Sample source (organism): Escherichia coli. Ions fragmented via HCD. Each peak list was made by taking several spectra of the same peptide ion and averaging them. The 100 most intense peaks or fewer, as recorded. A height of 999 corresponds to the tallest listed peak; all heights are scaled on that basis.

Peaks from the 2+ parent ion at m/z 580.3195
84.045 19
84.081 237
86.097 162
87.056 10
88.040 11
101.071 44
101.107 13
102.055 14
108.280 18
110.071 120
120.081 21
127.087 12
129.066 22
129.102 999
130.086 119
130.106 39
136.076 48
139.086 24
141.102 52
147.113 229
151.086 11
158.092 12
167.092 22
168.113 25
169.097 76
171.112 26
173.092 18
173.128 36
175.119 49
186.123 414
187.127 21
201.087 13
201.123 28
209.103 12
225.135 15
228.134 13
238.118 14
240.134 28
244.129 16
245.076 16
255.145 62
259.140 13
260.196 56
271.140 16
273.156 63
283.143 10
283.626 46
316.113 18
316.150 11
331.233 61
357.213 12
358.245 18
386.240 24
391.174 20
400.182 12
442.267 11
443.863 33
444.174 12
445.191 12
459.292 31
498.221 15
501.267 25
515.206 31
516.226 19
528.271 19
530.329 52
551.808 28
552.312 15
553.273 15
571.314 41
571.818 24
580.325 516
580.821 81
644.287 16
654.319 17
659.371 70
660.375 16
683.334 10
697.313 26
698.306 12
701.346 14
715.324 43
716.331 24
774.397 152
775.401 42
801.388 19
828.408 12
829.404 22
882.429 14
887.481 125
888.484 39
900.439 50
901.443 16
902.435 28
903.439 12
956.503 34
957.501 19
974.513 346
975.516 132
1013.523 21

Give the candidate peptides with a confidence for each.
1) GKSLDEAQAIK [0.99]

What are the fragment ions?
147.113 y1 +K; 260.196 y2 +I; 331.233 y3 +A; 459.292 y4 +Q; 530.329 y5 +A; 659.371 y6 +E; 774.397 y7 +D; 887.481 y8 +L; 974.513 y9 +S; 551.808 y10^2 +K; 186.123 b2 +GK; 273.156 b3 +S; 386.240 b4 +L; 501.267 b5 +D; 701.346 b7 +EA; 829.404 b8 +Q; 900.439 b9 +A; 1013.523 b10 +I; 129.102 y1-H2O; 130.086 y1-NH3; 442.267 y4-NH3; 956.503 y9-H2O; 168.113 b2-H2O; 169.097 b2-NH3; 255.145 b3-H2O; 683.334 b7-H2O; 882.429 b9-H2O; 358.245 a4; 571.314 precursor-H2O^2; 580.325 precursor^2; 173.092 internal EA-CO; 173.128 internal SL-CO; 201.087 internal EA; 201.123 internal SL; 245.076 internal DE; 271.140 internal AQA; 316.113 internal DEA; 316.150 internal SLD; 400.182 internal EAQA; 444.174 internal DEAQ; 445.191 internal SLDE; 84.045 immonium E-H2O; 84.081 immonium K-NH3; 86.097 immonium L/I; 88.040 immonium D; 101.071 immonium Q; 101.107 immonium K; 102.055 immonium E; 130.106 y1-H2O isotope; 187.127 b2 isotope; 552.312 y10^2 isotope; 571.818 precursor-H2O^2 isotope; 580.821 precursor^2 isotope; 660.375 y6 isotope; 775.401 y7 isotope; 888.484 y8 isotope; 901.443 b9 isotope; 957.501 y9-H2O isotope; 975.516 y9 isotope

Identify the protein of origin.
Iron-sulfur cluster assembly scaffold protein IscU (iscU, P0ACD4), residues 79 to 89.

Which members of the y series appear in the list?
y1, y2, y3, y4, y5, y6, y7, y8, y9 and y10.

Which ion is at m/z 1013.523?
The peak at m/z 1013.523 is assigned to b10, which represents the first 10 residues (GKSLDEAQAI), charge 1+.